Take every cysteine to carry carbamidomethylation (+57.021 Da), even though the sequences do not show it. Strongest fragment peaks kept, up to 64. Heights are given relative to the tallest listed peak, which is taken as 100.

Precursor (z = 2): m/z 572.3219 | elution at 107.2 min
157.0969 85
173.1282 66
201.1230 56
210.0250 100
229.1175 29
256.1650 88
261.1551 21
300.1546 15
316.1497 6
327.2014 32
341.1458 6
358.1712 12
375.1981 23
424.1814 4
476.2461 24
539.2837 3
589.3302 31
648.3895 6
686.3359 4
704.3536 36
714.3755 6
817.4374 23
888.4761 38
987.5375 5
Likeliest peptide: (+43.01)-LVAIDLTNNK
Match probability: 0.90
PTMs: carbamylation on the N-terminus
Precursor mass error: -0.3 ppm
Matched intensity: 72%
Bond coverage: 8 of 9
Order not shown by the fragments: N9-K10
Fragment annotation: [(261.1551, "y2+ +NK"), (375.1981, "y3+ +N"), (476.2461, "y4+ +T"), (589.3302, "y5+ +L"), (704.3536, "y6+ +D"), (817.4374, "y7+ +I"), (888.4761, "y8+ +A"), (987.5375, "y9+ +V"), (157.0969, "b1+ +(+43.01)-L"), (256.1650, "b2+ +V"), (327.2014, "b3+ +A"), (358.1712, "y3-NH3+"), (201.1230, "int(ID-CO)"), (229.1175, "int(ID)"), (300.1546, "int(AID)")]

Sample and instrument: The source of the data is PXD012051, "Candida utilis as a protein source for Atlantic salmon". Sample species: Salmo salar. The enzyme used for digestion was trypsin. Data were collected on Q Exactive.